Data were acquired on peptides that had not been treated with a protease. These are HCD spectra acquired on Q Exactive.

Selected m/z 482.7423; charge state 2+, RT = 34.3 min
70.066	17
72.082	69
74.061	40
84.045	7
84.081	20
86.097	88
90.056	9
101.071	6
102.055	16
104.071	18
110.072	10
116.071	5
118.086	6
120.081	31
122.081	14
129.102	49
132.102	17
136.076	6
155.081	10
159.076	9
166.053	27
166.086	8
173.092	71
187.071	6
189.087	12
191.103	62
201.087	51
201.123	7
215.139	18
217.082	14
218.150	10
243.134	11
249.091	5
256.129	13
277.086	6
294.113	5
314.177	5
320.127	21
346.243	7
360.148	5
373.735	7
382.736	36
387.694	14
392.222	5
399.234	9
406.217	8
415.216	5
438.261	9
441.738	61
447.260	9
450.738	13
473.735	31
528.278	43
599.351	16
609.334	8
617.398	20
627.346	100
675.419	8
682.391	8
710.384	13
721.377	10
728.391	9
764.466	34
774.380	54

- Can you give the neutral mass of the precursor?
  M = (m/z − 1.00728) × 2 = 963.470 Da.

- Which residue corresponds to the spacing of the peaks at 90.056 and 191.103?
  The gap amounts to 101.047; the matching residue is threonine (T) at residue mass 101.048.

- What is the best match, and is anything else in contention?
  RELEVM[Oxidation]TA
Chance of being right: 99%

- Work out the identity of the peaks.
  90.056 is y1 | 191.103 is y2 | 399.234 is b3 | 528.278 is b4 | 627.346 is b5 | 314.177 is b5^2 | 774.380 is b6 | 387.694 is b6^2 | 173.092 is y2-H2O | 320.127 is y3-H2O | 256.129 is b4-NH3^2 | 609.334 is b5-H2O | 710.384 is b6-CH4SO | 599.351 is a5 | 473.735 is parent-H2O^2 | 215.139 is internal-EL-CO | 243.134 is internal-EL | 249.091 is internal-M[Oxidation]T | 72.082 is Imm-V | 74.061 is Imm-T | 84.045 is Imm-E-H2O | 86.097 is Imm-L/I | 102.055 is Imm-E

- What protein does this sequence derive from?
  Nuclear mitotic apparatus protein 1 (NUMA1, Q14980), residues 1503 to 1510.